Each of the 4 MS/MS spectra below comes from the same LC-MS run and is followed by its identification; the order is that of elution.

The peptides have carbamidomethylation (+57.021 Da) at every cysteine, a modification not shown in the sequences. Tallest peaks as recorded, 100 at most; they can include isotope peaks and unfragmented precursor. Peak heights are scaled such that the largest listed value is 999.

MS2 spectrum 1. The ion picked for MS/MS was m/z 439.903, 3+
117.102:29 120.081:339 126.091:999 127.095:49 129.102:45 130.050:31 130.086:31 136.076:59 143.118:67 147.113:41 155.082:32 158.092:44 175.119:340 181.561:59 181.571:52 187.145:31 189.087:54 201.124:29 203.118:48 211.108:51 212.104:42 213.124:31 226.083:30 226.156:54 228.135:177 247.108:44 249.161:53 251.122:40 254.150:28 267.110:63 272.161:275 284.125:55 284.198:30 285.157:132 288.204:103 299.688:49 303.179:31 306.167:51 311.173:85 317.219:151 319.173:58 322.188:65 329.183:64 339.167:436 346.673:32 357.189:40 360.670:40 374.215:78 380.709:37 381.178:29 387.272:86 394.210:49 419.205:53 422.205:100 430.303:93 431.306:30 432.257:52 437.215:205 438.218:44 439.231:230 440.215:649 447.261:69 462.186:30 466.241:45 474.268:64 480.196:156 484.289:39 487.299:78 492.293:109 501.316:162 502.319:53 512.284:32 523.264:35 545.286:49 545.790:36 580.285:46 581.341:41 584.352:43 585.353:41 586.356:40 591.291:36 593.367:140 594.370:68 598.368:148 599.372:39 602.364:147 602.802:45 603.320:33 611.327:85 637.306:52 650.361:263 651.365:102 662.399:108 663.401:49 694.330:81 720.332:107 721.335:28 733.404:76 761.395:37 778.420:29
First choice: K[+42.0106]EHPGEPNVIR
Conf.: 0.98
Modified residues: acetylation on K1; Calculated mass: 1316.6837 Da; Cleavages seen: 7 of 10; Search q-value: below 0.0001
Assigned peaks: [(126.091, "Imm-K(ac)-17"), (127.095, "Imm-K(ac)-17 isotope"), (143.118, "a(1)"), (158.092, "y(1)-17"), (175.119, "y(1)"), (272.161, "a(2)"), (284.125, "int(PGE)"), (288.204, "y(2)"), (299.688, "y(5)^2+"), (311.173, "int(PNV)"), (360.670, "b(6)^2+"), (381.178, "int(PGEP)"), (387.272, "y(3)"), (419.205, "b(3)-18"), (437.215, "b(3)"), (438.218, "b(3) isotope"), (440.215, "int(EPNV)"), (484.289, "y(4)-17"), (501.316, "y(4)"), (502.319, "y(4) isotope"), (581.341, "y(5)-17"), (591.291, "b(5)"), (598.368, "y(5)"), (599.372, "y(5) isotope"), (720.332, "b(6)"), (721.335, "b(6) isotope")]

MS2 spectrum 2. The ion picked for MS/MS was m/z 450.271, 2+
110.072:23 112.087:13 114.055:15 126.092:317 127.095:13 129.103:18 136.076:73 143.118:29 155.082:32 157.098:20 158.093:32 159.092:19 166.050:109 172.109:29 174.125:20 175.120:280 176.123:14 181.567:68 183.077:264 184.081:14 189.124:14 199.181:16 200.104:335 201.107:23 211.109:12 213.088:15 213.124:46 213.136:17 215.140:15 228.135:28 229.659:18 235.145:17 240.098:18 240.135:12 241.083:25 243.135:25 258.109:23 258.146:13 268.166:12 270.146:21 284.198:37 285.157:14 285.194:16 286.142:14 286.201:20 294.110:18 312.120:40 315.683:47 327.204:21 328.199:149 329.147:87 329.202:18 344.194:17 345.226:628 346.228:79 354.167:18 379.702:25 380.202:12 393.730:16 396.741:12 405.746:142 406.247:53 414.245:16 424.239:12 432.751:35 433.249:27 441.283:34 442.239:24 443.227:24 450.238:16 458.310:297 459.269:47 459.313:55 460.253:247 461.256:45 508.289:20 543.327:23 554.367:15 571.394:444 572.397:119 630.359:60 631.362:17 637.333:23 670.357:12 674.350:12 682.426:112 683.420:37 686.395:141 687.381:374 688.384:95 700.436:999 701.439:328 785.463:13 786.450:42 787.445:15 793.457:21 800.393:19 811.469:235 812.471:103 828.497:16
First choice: AQELIK[+42.0106]R
Conf.: 0.99
Modified residues: acetylation on K6; Calculated mass: 898.5236 Da; Cleavages seen: 6 of 6; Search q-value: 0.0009
Assigned peaks: [(112.087, "Imm-R-17"), (126.092, "Imm-K(ac)-17"), (127.095, "Imm-K(ac)-17 isotope"), (143.118, "Imm-K(ac)"), (158.093, "y(1)-17"), (172.109, "a(2)"), (175.120, "y(1)"), (176.123, "y(1) isotope"), (183.077, "b(2)-17"), (184.081, "b(2)-17 isotope"), (200.104, "b(2)"), (201.107, "b(2) isotope"), (215.140, "int(EL-28)"), (240.098, "int(QE-18)"), (243.135, "int(EL)"), (258.109, "int(QE)"), (284.198, "int(IK[+42.0106])"), (286.201, "y(4)^2+"), (312.120, "b(3)-17"), (328.199, "y(2)-17"), (329.147, "b(3)"), (329.202, "y(2)-17 isotope"), (345.226, "y(2)"), (346.228, "y(2) isotope"), (405.746, "y(6)-18^2+"), (406.247, "y(6)-18^2+ isotope"), (441.283, "y(3)-17"), (458.310, "y(3)"), (459.313, "y(3) isotope"), (554.367, "y(4)-17"), (571.394, "y(4)"), (572.397, "y(4) isotope"), (682.426, "y(5)-18"), (700.436, "y(5)"), (701.439, "y(5) isotope"), (811.469, "y(6)-17"), (812.471, "y(6)-17 isotope"), (828.497, "y(6)")]

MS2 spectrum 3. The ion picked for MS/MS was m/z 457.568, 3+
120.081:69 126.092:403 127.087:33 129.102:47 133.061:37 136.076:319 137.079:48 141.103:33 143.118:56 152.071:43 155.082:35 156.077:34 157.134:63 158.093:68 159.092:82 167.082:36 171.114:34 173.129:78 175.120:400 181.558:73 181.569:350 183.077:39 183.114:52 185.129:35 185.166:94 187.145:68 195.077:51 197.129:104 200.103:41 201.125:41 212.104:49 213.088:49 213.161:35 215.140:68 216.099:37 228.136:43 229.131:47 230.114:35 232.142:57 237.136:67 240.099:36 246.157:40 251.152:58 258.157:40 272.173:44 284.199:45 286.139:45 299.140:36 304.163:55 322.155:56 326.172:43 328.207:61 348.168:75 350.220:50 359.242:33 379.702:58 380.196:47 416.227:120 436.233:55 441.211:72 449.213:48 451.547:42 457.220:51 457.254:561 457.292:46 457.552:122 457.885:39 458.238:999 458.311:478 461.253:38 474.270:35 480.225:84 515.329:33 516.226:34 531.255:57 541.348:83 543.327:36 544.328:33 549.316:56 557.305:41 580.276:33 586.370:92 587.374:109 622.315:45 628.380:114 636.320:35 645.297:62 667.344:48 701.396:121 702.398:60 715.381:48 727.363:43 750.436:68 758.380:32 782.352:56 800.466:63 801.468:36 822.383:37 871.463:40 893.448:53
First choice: AQVHLLNDGTM[+15.9949]R
Conf.: 0.90
Modified residues: oxidation on M11; Calculated mass: 1369.6772 Da; Cleavages seen: 7 of 11; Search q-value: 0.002
Assigned peaks: [(158.093, "y(1)-17"), (175.120, "y(1)"), (183.077, "b(2)-17"), (200.103, "b(2)"), (212.104, "y(3)^2+"), (258.157, "y(2)-64"), (322.155, "y(2)"), (416.227, "y(4)-64"), (436.233, "b(4)"), (480.225, "y(4)"), (531.255, "y(5)-64"), (549.316, "b(5)"), (645.297, "y(6)-64"), (758.380, "y(7)-64"), (822.383, "y(7)"), (871.463, "y(8)-64")]

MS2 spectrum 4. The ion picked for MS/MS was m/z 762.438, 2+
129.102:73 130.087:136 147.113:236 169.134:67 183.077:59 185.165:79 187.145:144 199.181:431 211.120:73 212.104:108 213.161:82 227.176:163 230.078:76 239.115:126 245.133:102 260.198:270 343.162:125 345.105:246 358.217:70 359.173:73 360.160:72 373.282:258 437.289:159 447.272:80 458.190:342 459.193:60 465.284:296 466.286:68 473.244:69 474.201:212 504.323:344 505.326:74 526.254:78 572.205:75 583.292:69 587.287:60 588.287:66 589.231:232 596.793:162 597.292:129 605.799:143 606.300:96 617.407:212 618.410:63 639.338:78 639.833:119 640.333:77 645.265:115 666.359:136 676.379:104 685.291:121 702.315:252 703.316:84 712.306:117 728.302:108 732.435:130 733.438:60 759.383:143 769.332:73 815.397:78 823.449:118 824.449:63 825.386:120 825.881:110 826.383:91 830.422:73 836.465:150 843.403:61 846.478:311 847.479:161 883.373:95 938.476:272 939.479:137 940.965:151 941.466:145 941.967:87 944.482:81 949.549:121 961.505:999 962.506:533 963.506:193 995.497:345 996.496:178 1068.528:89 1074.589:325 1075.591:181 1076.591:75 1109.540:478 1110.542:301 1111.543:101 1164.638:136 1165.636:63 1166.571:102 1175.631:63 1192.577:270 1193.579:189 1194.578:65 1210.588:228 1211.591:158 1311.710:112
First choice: VLFSQLK[+42.0106]YLQSR
Conf.: 0.90
Modified residues: acetylation on K7; Calculated mass: 1522.8508 Da; Cleavages seen: 5 of 11; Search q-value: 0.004
Assigned peaks: [(185.165, "a(2)"), (213.161, "b(2)"), (666.359, "y(5)"), (836.465, "y(6)"), (949.549, "y(7)"), (1164.638, "y(9)"), (1165.636, "y(9) isotope"), (1311.710, "y(10)")]

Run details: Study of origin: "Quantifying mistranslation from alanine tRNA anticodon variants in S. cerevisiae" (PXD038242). The material is from Saccharomyces cerevisiae. Conditions of this sample: material: cells; medium: medium lacking leucine and uracil. Peptides were generated by digestion with trypsin. Spectra were acquired by HCD fragmentation; the instrument was Orbitrap Eclipse.